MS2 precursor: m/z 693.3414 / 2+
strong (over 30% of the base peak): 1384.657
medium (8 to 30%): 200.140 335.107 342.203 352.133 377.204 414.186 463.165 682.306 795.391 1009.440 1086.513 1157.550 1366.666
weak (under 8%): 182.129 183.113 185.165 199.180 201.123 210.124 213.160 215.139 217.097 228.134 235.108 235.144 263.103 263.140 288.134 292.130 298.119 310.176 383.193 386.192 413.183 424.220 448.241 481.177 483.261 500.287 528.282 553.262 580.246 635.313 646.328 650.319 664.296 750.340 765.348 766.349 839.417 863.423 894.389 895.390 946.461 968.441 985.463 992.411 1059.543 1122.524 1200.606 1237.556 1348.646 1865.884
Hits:
#1 YVIM[+15.9949]IDAGSTGSR [highly likely]
Precursor error: +1.9 ppm | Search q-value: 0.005 | Protein match: Guanosine-diphosphatase (GDA1, P32621) | Organism: Saccharomyces cerevisiae | Observed mass: 1384.668 Da | Order not shown by the fragments: Y1-V2, I3-M4, A7-R13
Matched peaks: 635.313 [y7], 750.340 [y8], 863.423 [y9], 263.140 [b2], 946.461 [y10-CH4SO], 1059.543 [y11-CH4SO], 553.262 [y11-H2O²⁺], 235.144 [a2]

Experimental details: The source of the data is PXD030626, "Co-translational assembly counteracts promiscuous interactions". The analysed material came from Saccharomyces cerevisiae. Sample conditions: material: affinity pull-down eluate. The proteins were cleaved with trypsin. Run on Orbitrap Fusion Lumos. Charge deconvolution was applied to those fragments whose charge was readable.